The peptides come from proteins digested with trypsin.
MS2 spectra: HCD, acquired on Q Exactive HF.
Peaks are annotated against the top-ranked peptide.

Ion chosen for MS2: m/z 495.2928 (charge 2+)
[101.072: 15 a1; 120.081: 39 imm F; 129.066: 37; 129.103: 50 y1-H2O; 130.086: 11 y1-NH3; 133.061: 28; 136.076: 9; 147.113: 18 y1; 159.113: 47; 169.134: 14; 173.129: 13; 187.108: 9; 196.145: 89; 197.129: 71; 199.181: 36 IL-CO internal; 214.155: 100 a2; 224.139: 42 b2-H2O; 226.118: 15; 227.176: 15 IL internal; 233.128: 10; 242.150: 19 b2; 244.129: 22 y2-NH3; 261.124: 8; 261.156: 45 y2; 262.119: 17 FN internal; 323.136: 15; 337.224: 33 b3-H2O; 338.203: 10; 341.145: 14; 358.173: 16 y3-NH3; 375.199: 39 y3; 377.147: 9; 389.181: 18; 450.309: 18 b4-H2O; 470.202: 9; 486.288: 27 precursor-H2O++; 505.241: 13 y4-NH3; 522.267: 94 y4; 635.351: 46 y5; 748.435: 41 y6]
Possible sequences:
#1 QILIFNNK	0.99
Modified residues: none
Elemental formula: C46H76N12O12
Precursor mass error: +0.5 ppm
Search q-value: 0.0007
Neutral mass: 988.571 Da